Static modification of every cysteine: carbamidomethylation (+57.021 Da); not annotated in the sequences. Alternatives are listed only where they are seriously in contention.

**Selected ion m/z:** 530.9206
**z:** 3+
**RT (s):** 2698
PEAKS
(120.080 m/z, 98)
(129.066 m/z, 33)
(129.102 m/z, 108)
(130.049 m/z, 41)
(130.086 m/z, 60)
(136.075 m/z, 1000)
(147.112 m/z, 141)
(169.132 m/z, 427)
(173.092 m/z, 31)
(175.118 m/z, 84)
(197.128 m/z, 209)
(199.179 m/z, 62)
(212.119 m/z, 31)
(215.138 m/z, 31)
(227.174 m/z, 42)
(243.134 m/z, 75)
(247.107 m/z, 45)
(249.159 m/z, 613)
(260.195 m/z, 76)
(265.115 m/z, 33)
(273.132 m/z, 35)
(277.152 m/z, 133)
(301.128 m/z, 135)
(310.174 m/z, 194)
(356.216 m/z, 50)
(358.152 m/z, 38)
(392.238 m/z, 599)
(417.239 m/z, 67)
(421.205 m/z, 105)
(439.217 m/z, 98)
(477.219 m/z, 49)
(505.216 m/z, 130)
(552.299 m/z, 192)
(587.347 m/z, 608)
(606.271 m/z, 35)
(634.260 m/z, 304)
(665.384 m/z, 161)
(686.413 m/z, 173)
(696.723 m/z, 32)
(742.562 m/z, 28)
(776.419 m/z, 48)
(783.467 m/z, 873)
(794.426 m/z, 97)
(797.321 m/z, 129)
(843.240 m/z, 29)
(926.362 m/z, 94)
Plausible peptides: {"HYGFEYELIEYK": "confident"}
Error: -0.2 ppm | Intensity explained: 43% | Cleavages seen: 10 of 11 | Source protein: UDP-Glucose Glycoprotein glucosylTransferase (uggt-1, Q9GPA0) | Protein positions: 1255-1266 | Species: Caenorhabditis elegans
Assignments:
ion	m/z
y1	147.112
y2	310.174
y3	439.217
y4	552.299
y5	665.384
y6	794.426
b2	301.128
b3	358.152
b4	505.216
b5	634.260
b6	797.321
b7	926.362
y1-H2O	129.102
y1-NH3	130.086
y3-H2O	421.205
y6-H2O	776.419
a2	273.132
a4	477.219
internal ELI	356.216
Imm-F	120.080
Imm-Y	136.075

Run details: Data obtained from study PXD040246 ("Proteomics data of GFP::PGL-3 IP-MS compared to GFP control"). The sample was taken from Caenorhabditis elegans. Sample conditions: material: embryos; treatment: heat stress (26 °C); extract: GFP-Trap immunoprecipitation. Cleavage enzyme: trypsin. How were the spectra acquired? On Orbitrap Exploris 480, using HCD.